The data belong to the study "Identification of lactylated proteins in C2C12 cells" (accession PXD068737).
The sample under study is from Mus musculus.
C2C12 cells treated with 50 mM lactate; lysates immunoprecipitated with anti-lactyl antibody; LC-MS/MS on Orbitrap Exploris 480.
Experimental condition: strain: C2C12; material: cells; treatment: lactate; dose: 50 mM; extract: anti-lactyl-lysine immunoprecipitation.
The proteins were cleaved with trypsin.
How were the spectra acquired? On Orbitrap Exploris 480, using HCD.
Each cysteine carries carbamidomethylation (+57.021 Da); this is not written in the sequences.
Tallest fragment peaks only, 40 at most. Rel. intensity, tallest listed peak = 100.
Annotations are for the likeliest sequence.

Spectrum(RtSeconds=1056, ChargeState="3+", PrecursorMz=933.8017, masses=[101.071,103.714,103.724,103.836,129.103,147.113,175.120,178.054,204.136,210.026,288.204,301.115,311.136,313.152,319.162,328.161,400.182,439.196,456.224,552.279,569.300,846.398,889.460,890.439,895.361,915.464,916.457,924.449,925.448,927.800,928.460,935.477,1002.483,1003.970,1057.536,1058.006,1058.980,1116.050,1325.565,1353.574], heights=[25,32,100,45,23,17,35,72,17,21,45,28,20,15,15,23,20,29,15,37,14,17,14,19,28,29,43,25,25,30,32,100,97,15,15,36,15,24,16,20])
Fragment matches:
147.11 → y1 +K
204.14 → y2 +G
319.16 → y3 +N[Deamidated]
895.36 → y8
1325.57 → y12
846.40 → y16²⁺
1002.48 → y19²⁺ +PQS
1116.05 → y21²⁺ +VQ
328.16 → b3 +QAQ
456.22 → b4 +Q
569.30 → b5 +I
129.10 → y1-H2O
1058.01 → y20-NH3²⁺
311.14 → b3-NH3
439.20 → b4-NH3
552.28 → b5-NH3
101.07 → a1
927.80 → p-H2O³⁺
313.15 → int PQS
Candidate sequences:
  QAQQIVQPQSPVAVSQSKPGCFDN[Deamidated]GK	90%
Calculated monoisotopic mass: 2798.3657 Da
Mass error: +6.3 ppm
Backbone bonds with an ion: 10 of 25
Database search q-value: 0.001
Protein: Fibronectin (Fn1, P11276)
Position in protein: 33-58
Organism: Mus musculus
Neutral mass: 2798.383 Da